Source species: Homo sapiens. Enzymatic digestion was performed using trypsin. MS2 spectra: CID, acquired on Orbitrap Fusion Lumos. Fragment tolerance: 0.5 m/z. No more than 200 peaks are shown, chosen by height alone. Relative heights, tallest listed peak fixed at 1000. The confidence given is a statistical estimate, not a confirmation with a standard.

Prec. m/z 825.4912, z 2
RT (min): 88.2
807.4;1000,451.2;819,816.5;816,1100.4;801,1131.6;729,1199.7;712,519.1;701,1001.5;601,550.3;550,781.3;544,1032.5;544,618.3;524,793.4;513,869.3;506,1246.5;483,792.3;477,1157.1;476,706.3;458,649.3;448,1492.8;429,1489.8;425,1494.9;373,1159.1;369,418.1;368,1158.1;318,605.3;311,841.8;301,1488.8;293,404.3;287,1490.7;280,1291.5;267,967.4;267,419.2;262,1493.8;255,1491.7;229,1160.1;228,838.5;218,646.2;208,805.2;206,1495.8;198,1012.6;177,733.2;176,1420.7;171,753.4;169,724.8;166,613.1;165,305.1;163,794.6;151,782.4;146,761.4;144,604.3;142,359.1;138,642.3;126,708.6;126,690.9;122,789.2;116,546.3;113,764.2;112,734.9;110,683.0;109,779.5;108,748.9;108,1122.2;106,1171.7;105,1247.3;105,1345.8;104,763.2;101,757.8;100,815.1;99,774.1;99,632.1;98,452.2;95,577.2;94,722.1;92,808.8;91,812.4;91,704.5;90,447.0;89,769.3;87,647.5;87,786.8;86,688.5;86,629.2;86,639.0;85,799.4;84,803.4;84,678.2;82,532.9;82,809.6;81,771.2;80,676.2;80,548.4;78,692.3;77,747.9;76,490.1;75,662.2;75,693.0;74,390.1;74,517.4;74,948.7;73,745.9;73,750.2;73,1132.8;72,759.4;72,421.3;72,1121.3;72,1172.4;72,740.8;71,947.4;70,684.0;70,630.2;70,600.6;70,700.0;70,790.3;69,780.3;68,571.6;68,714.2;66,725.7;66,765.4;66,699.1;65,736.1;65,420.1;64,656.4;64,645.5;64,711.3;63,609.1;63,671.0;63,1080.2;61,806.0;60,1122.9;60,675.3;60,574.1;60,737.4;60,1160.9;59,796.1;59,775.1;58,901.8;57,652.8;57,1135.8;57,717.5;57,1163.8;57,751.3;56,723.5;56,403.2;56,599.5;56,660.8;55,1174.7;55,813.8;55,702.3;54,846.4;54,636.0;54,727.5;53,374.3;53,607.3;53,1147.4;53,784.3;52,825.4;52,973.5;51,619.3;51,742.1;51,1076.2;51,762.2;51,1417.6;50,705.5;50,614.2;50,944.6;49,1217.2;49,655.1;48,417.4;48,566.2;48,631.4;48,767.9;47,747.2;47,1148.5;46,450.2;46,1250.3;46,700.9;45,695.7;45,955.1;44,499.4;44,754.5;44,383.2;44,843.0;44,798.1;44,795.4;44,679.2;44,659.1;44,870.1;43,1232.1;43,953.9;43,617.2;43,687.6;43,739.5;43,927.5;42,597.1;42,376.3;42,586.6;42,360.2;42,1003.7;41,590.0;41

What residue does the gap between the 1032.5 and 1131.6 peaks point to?
The spacing of 99.1 matches valine (V), whose residue mass is 99.1.

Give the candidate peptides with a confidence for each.
1) (+304.21)-VDVYGYVVK(+304.21) | 99%

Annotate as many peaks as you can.
y1 at 451.2, y2 at 550.3, y3 at 649.3, y4 at 812.4, y5 at 869.3, y6 at 1032.5, y7 at 1131.6, y8 at 1246.5, b2 at 519.1, b3 at 618.3, b4 at 781.3, b5 at 838.5, b6 at 1001.5, b7 at 1100.4, b8 at 1199.7, prec-H2O(2+) at 816.5, y1+i at 452.2, b3+i at 619.3, b4+i at 782.4, y8+i at 1247.3

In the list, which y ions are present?
y1, y2, y3, y4, y5, y6, y7 and y8.

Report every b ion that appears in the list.
b2, b3, b4, b5, b6, b7 and b8.